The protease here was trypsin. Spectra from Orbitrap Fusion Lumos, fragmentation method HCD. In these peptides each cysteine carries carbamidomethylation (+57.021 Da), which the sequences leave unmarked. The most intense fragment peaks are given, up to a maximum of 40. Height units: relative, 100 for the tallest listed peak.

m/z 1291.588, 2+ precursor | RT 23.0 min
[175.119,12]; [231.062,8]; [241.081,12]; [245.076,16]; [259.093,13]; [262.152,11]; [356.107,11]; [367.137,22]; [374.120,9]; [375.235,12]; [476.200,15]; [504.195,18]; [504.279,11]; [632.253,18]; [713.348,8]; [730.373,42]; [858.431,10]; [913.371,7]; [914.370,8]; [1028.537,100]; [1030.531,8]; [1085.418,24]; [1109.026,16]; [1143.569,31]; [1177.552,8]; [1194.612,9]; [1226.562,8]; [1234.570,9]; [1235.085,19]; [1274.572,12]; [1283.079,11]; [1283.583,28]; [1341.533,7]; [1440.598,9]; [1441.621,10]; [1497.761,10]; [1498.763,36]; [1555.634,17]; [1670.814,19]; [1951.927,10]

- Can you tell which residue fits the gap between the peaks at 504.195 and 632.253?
  The peaks are 128.058 apart, matching glutamine (Q) with residue mass 128.059.

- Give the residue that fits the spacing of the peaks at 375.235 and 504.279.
  The gap is 129.044, which matches glutamate (E), residue mass 129.043.

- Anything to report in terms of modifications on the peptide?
  None.

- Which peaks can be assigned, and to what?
  y1 (175.119); y2 (262.152); y3 (375.235); y4 (504.279); y6 (730.373); y7 (858.431); y9 (1028.537); y14 (1497.761); b3 (367.137); b4 (504.195); b5 (632.253); b8 (913.371); b10 (1085.418); b13 (1341.533); b14 (1440.598); y6-17 (713.348); a4 (476.200); parent-17(2+) (1283.079); int EE-18 (241.081); int EE (259.093); b8 13C (914.370); parent-17(2+) 13C (1283.583)

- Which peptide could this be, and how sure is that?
  DNHHQGSHGDGAQVNGIQPEEISR
ID confidence: 99%

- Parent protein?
  General vesicular transport factor p115 (Uso1, Q9Z1Z0), residues 711 to 734.